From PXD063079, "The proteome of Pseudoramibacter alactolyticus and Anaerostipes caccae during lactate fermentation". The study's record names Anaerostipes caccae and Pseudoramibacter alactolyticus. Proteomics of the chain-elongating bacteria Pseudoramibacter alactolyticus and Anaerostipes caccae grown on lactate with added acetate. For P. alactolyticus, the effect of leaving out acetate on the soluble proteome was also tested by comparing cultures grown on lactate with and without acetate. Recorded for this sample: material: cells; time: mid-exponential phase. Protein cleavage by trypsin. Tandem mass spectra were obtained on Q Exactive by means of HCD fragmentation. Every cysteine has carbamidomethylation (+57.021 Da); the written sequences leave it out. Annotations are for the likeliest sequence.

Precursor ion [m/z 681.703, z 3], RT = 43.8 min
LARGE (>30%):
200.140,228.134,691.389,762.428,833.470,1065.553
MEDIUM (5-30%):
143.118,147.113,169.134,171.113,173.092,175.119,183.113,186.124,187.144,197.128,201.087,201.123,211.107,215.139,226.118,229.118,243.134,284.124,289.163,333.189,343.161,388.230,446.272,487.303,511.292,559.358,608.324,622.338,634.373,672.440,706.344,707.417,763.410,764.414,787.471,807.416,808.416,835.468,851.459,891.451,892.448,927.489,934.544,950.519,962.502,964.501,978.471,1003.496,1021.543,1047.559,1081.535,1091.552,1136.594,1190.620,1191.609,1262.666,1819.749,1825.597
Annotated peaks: 175.119 y1, 289.163 y2, 388.230 y3, 487.303 y4, 634.373 y5, 691.389 y6, 762.428 y7, 833.470 y8, 962.502 y9, 1091.552 y10, 1190.620 y11, 808.416 y15 2+, 243.134 b2, 511.292 b5-H2O, 707.417 b7-H2O, 835.468 b8-H2O, 934.544 b9-H2O, 215.139 a2
ID: EIGKTPVQVEEAAGFVVNR, probability 99%
Calculated monoisotopic mass: 2042.0797 Da; Share of listed intensity explained: 39%; Cleavages seen: 13 of 18; Protein: 3-hydroxybutyryl-CoA dehydrogenase (ANACAC_00254, B0M9N2); Position in protein: 168-186; Measured neutral mass: 2042.087 Da; Order not fixed by the main ion series: E1-I2, G3-K4, T5-Q8